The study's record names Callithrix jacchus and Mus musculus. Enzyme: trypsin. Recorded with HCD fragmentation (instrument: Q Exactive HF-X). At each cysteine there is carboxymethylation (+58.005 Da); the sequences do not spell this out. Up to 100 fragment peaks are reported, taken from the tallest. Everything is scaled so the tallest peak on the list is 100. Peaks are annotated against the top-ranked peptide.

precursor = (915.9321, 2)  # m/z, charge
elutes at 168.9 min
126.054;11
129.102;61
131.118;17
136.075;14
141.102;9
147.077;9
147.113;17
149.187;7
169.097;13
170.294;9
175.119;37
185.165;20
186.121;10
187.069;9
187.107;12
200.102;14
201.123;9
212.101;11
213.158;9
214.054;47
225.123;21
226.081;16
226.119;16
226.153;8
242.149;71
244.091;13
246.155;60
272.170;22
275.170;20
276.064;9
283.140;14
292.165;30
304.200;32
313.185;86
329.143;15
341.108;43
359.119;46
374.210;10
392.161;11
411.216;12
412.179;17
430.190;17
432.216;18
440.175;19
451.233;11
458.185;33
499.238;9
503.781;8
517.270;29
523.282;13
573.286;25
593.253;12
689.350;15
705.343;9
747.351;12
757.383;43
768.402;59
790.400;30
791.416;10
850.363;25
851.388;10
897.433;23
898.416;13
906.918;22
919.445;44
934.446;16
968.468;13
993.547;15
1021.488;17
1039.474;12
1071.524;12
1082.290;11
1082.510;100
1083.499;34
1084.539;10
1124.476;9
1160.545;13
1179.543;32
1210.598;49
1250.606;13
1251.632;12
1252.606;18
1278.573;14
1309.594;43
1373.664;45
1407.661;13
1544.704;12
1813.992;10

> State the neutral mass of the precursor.
Neutral mass: 1829.850 Da; formula: (m/z − 1.00728) × 2.

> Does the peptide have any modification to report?
No modifications to list.

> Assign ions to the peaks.
y1 175.119, y2 246.155, y4 432.216, y7 689.350, y8 790.400, y9 919.445, y10 1082.510, y11 1210.598, y12 1373.664, b2 244.091, b3 359.119, b4 458.185, b2-H2O 226.081, b3-H2O 341.108, b4-H2O 440.175, b9-H2O 1124.476, a4 430.190, p-H2O^2 906.918, internal NDV 329.143, immonium Y 136.075

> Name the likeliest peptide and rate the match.
  ENDVYKYETSGIGEAR (99%)

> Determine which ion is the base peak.
Ion: y10. m/z: 1082.510. Corresponds to the last 10 residues (YETSGIGEAR), charge 1+.